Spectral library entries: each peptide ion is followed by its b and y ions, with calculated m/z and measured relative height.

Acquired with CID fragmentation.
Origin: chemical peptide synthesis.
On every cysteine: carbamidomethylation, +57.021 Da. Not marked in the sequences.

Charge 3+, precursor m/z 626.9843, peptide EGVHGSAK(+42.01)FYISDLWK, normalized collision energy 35
286.140(10) <b3>
333.192(110) <y2>
381.213(110) <y6++>
404.701(300) <b8++>
446.276(70) <y3>
462.745(420) <y7++>
478.235(440) <b9++>
480.220(30) <b5>
536.279(180) <y8++>
559.767(750) <b10++>
561.303(360) <y4>
567.252(30) <b6>
616.309(670) <b11++>
621.332(50) <y9++>
638.289(80) <b7>
648.335(970) <y5>
659.825(150) <b12++>
700.366(10) <y11++>
717.338(90) <b13++>
728.877(20) <y12++>
761.419(1000) <y6>
773.880(220) <b14++>
797.407(20) <y13++>
808.395(250) <b8>
846.941(40) <y14++>
866.920(380) <b15++>
875.452(20) <y15++>
924.483(710) <y7>
955.463(250) <b9>
1071.551(330) <y8>
1118.526(70) <b10>

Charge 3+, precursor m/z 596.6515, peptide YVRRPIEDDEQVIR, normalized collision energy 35
175.119(91) <y1>
258.169(78) <y4++>
263.139(52) <b2>
288.203(65) <y2>
336.701(26) <b5++>
380.203(26) <y6++>
387.271(78) <y3>
393.243(52) <b6++>
419.240(39) <b3>
437.717(78) <y7++>
457.764(169) <b7++>
502.238(117) <y8++>
515.330(1000) <y4>
558.780(221) <y9++>
572.791(948) <b9++>
575.341(559) <b4>
607.307(78) <y10++>
637.312(221) <b10++>
644.373(377) <y5>
672.394(104) <b5>
685.357(156) <y11++>
701.341(416) <b11++>
750.876(416) <b12++>
759.400(428) <y6>
763.408(156) <y12++>
785.478(65) <b6>
807.418(416) <b13++>
812.942(65) <y13++>
874.427(130) <y7>
914.521(26) <b7>
1003.469(78) <y8>
1213.606(39) <y10>

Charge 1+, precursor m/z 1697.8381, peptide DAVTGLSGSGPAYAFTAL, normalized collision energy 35
557.293(23) <b6>
644.325(23) <b7>
685.356(23) <y6>
701.346(11) <b8>
788.378(34) <b9>
845.400(34) <b10>
853.445(241) <y8>
910.467(310) <y9>
942.453(11) <b11>
997.499(92) <y10>
1013.490(149) <b12>
1054.520(299) <y11>
1141.552(322) <y12>
1176.553(483) <b13>
1247.590(552) <b14>
1254.636(69) <y13>
1311.658(264) <y14>
1394.659(552) <b15>
1412.706(356) <y15>
1495.706(460) <b16>
1511.774(115) <y16>
1566.743(1000) <b17>
1582.811(23) <y17>

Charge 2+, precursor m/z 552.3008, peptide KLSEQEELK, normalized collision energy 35
242.186(80) <b2>
260.197(440) <y2>
358.185(10) <b6++>
389.239(90) <y3>
422.706(40) <b7++>
431.711(20) <y7++>
458.261(100) <b4>
479.248(30) <b8++>
488.253(50) <y8++>
518.282(40) <y4>
586.320(30) <b5>
646.341(20) <y5>
715.362(80) <b6>
844.405(640) <b7>
862.415(20) <y7>
957.489(640) <b8>
975.499(1000) <y8>

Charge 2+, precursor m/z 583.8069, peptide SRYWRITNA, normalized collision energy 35
204.098(10) <y2>
244.140(40) <b2>
287.669(20) <y5++>
375.196(90) <b5++>
407.204(20) <b3>
431.738(40) <b6++>
462.240(130) <y7++>
482.262(70) <b7++>
539.283(430) <b8++>
540.291(90) <y8++>
574.331(1000) <y5>
593.283(50) <b4>
760.410(80) <y6>
923.473(280) <y7>

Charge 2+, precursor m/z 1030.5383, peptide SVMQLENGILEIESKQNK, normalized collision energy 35
318.148(20) <b3>
389.214(80) <y3>
446.207(50) <b4>
517.309(110) <y4>
559.291(80) <b5>
601.343(10) <y10++>
604.341(480) <y5>
686.875(20) <y12++>
688.333(70) <b6>
733.384(480) <y6>
751.396(80) <y13++>
802.376(50) <b7>
807.938(140) <y14++>
836.435(30) <b15++>
846.468(530) <y7>
859.398(120) <b8>
871.968(190) <y15++>
900.464(70) <b16++>
937.488(1000) <y16++>
957.485(160) <b17++>
972.482(230) <b9>
975.511(570) <y8>
987.022(80) <y17++>
1085.566(110) <b10>
1088.595(830) <y9>
1201.679(170) <y10>
1214.609(150) <b11>
1258.700(460) <y11>
1327.693(150) <b12>
1372.743(580) <y12>
1456.735(120) <b13>
1501.786(480) <y13>
1543.767(110) <b14>
1614.870(190) <y14>
1671.862(50) <b15>
1742.928(30) <y15>
1799.921(80) <b16>
1913.964(30) <b17>

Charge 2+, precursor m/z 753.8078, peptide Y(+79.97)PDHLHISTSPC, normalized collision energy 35
276.101(1000) <y2>
341.090(70) <b2>
363.133(230) <y3>
401.182(10) <y7++>
422.163(10) <b6++>
456.117(40) <b3>
464.181(80) <y4>
478.705(30) <b7++>
522.221(10) <b8++>
526.253(40) <y9++>
551.213(110) <y5>
572.745(110) <b9++>
583.767(230) <y10++>
593.176(70) <b4>
616.261(90) <b10++>
632.293(120) <y11++>
664.297(230) <y6>
664.787(130) <b11++>
706.260(110) <b5>
801.356(80) <y7>
843.319(170) <b6>
914.440(90) <y8>
956.403(550) <b7>
1043.435(50) <b8>
1051.499(130) <y9>
1144.482(60) <b9>
1166.526(60) <y10>
1231.514(400) <b10>
1263.579(20) <y11>